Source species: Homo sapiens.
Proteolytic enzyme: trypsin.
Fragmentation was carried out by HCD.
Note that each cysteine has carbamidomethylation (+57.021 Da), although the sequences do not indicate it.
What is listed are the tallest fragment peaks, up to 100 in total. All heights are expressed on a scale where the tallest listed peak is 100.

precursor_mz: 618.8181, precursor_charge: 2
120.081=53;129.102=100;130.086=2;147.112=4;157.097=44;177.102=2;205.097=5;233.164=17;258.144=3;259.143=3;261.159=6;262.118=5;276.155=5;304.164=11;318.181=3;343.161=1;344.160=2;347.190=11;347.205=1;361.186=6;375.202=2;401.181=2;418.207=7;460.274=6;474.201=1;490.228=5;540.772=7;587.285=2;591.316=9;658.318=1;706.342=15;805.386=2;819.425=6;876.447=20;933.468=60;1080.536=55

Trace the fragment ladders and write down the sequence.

The uncharged mass of the precursor at m/z 618.8181 (2+) is 1235.622 Da.

Reading the y ions from the C-terminus, with water plus a proton (19.018) as the start:
y1 147.112: +128.094 = K
y2 276.155: +129.043 = E
y3 347.190: +71.035 = A
y4 460.274: +113.084 = L/I
y5 591.316: +131.042 = M
y6 706.342: +115.026 = D
y7 819.425: +113.083 = L/I
y8 876.447: +57.022 = G
y9 933.468: +57.021 = G
y10 1080.536: +147.068 = F
MH+ exceeds the last y ion by 156.09, corresponding to a gap consistent with R, or G + V

b ions read from the N-terminal end; the starting point is a proton (1.007):
b? 157.097: +156.090 = a gap consistent with R, or G + V
b? 304.164: +147.067 = F
b? 361.186: +57.022 = G
b? 418.207: +57.021 = G

From these steps alone: (156.090 Da)FGGLDMLAEK. I and L are not distinguished.

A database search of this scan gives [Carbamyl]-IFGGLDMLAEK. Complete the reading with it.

- [Carbamyl]-I: calculated 156.090, observed 156.090
Calculated mass 1235.622 Da; observed 1235.622 Da.

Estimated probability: 0.99
Fragment ions:
120.081,imm(F)
129.102,a1
130.086,y1-17
147.112,y1
157.097,b1
177.102,internal-FG-28
205.097,internal-FG
258.144,y2-18
262.118,internal-FGG
276.155,y2
304.164,b2
343.161,internal-GGLD
347.190,y3
361.186,b3
375.202,internal-FGGL
418.207,b4
460.274,y4
540.772,y10^2
591.316,y5
706.342,y6
819.425,y7
876.447,y8
933.468,y9
1080.536,y10